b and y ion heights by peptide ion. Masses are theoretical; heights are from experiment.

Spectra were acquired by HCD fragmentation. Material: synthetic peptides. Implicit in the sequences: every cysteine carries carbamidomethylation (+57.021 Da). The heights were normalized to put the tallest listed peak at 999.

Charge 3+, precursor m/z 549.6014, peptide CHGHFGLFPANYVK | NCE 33
147.113 230 y1
246.181 61 y2
298.097 135 b2
320.126 73 b5++
346.192 379 y6++
348.637 674 b6++
355.118 79 b3
405.179 195 b7++
409.245 76 y3
419.727 34 y7++
478.713 106 b8++
492.177 282 b4
523.287 99 y4
562.758 30 b10++
594.325 220 y5
639.246 57 b5
691.377 999 y6
696.267 364 b6
809.351 332 b7
838.446 213 y7
956.420 174 b8
1008.551 72 y9

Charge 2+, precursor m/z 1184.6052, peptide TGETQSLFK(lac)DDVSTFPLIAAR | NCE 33
159.076 110 b2
175.119 502 y1
246.156 137 y2
288.119 337 b3
317.193 346 y3
389.167 88 b4
430.277 123 y4
517.225 127 b5
604.257 104 b6
640.414 803 y6
787.482 250 y7
791.368 102 b14++
888.530 187 y8
975.562 645 y9
1074.631 650 y10
1189.658 544 y11
1304.684 992 y12
1504.801 764 y13
1651.869 999 y14
1764.953 318 y15
1851.985 266 y16

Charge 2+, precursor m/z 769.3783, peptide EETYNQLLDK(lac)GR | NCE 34
175.119 774 y1
232.140 362 y2
259.092 353 b2
360.140 183 b3
432.257 788 y3
547.283 678 y4
660.367 985 y5
773.452 913 y6
901.510 420 y7
1015.553 999 y8
1178.616 327 y9
1279.664 233 y10

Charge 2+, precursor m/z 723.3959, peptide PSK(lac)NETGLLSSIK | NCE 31
147.113 999 y1
185.092 125 b2
260.197 272 y2
347.229 104 y3
385.208 177 b3
434.261 126 y4
450.227 171 b8++
474.274 39 y9++
499.251 27 b4
506.769 52 b9++
547.345 28 y5
550.285 104 b10++
593.801 12 b11++
628.294 9 b5
631.354 86 y11++
717.451 73 y7
729.341 108 b6
786.363 91 b7
899.447 58 b8
1012.531 75 b9
1061.584 120 y10
1099.563 21 b10
1261.700 23 y11
1348.732 143 y12

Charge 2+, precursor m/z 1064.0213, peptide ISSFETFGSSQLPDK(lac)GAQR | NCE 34
175.119 171 y1
201.123 47 b2
288.155 44 b3
303.178 61 y2
374.215 47 y3
431.236 187 y4
631.352 679 y5
746.379 37 y6
843.432 999 y7
956.516 278 y8
1084.575 130 y9
1171.607 251 y10
1258.639 206 y11
1315.660 607 y12
1462.729 320 y13
1563.776 208 y14
1692.819 83 y15

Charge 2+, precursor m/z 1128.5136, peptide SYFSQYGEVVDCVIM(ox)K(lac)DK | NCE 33
147.113 94 y1
251.103 999 b2
262.140 141 y2
398.171 319 b3
462.256 522 y3
485.203 134 b4
609.291 524 y4
613.262 62 b5
722.375 213 y5

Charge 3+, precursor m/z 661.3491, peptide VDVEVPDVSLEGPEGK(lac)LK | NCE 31
147.113 351 y1
215.103 262 b2
260.197 54 y2
314.171 242 b3
372.219 258 y6++
400.729 124 y7++
443.214 887 b4
460.313 84 y3
465.251 23 y8++
542.282 602 b5
646.377 108 y5
672.356 52 y12++
720.883 28 y13++
743.430 724 y6
754.362 99 b7
770.417 31 y14++
800.451 999 y7
853.430 49 b8
929.494 480 y8
940.462 42 b9
1042.578 93 y9
1129.610 83 y10
1228.678 17 y11
1343.705 16 y12

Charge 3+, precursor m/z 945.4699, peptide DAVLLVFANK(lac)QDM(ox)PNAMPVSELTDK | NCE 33
147.113 331 y1
187.071 350 b2
262.140 123 y2
286.140 836 b3
363.187 114 y3
399.224 710 b4
476.271 141 y4
512.308 382 b5
605.314 68 y5
611.376 184 b6
692.346 264 y6
791.415 65 y7
888.467 999 y8
946.442 332 y16++
1019.508 293 y9
1090.545 95 y10
1204.588 64 y11
1301.641 441 y12
1448.676 76 y13

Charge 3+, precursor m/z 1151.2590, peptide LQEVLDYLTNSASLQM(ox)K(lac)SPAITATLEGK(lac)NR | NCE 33
175.119 82 y1
242.150 176 b2
289.162 53 y2
371.193 161 b3
470.261 111 b4
489.278 27 y3
546.299 245 y4
583.345 42 b5
671.870 42 y12++
675.342 176 y5
698.372 41 b6
788.426 137 y6
861.435 52 b7
889.474 214 y7
960.511 233 y8
974.519 56 b8
1061.559 589 y9
1075.567 23 b9
1174.643 187 y10
1245.680 67 y11
1342.733 999 y12
1429.765 411 y13
1434.711 29 b13
1629.881 125 y14

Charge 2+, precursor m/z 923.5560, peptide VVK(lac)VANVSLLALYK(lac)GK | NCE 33
147.113 66 y1
199.144 103 b2
204.134 93 y2
399.260 999 b3
404.250 292 y3
498.329 153 b4
567.314 406 y4
569.366 69 b5
680.398 248 y5
683.409 93 b6
751.435 262 y6
782.477 161 b7
864.519 204 y7
977.603 106 y8
982.593 17 b9
1064.635 461 y9
1163.703 151 y10
1277.746 198 y11
1348.783 430 y12
1447.852 233 y13
1647.968 53 y14

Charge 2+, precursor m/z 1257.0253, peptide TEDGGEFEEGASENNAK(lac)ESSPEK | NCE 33
231.098 356 b2
373.208 999 y3
460.240 413 y4
547.272 550 y5
676.315 781 y6
876.431 608 y7
947.468 363 y8
1175.554 554 y10
1391.629 670 y12
1519.687 585 y14
1648.730 395 y15

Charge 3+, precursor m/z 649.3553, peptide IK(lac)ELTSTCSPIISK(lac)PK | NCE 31
147.113 154 y1
244.166 515 y2
314.207 276 b2
322.703 3 y5++
329.195 86 b5++
372.711 7 b6++
379.245 10 y6++
423.234 33 b7++
427.771 592 y7++
443.250 330 b3
444.282 293 y3
471.287 165 y8++
503.250 33 b8++
531.314 440 y4
556.334 212 b4
644.398 908 y5
651.834 24 b11++
657.382 208 b5
744.414 82 b6
757.482 264 y6
845.461 16 b7
854.535 999 y7
941.567 302 y8
1101.597 5 y9
1189.577 6 b10